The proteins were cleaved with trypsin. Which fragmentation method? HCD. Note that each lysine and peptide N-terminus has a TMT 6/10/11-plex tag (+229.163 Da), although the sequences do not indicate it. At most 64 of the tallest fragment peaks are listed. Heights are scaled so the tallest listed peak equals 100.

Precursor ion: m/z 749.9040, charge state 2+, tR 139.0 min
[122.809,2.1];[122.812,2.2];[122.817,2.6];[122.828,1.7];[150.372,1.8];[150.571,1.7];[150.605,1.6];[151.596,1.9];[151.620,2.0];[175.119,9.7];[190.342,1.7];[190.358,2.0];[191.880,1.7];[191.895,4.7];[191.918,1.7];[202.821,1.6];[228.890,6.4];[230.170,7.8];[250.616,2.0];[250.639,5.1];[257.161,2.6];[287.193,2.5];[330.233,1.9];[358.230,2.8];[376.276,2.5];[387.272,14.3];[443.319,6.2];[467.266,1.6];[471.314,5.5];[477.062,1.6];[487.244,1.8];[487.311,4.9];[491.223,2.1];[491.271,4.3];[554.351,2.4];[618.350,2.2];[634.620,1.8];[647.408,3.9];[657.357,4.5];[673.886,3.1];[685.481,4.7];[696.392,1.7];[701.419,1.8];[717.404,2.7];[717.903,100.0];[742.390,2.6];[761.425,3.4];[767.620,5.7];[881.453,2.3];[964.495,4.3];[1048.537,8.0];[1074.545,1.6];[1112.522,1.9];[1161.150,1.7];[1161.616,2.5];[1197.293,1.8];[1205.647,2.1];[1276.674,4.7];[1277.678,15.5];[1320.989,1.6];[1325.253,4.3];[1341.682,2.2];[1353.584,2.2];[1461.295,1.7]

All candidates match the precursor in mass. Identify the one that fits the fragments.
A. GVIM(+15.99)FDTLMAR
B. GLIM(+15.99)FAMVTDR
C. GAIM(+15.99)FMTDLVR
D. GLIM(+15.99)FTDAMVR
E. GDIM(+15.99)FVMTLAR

C

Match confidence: 0.99
Peak annotations: y1+ 175.119, tag ion 230.170, y2-NH3+ 257.161, b1+ 287.193, a2+ 330.233, b2+ 358.230, y3+ 387.272, a3+ 443.319, b3+ 471.314, b4-CH4SO+ 554.351, b4+ 618.350, b5-CH4SO+ 701.419, prec-CH4SO++ 717.903, y7+ 881.453, y8-CH4SO+ 964.495, b8-CH4SO+ 1048.537, b9-CH4SO+ 1161.616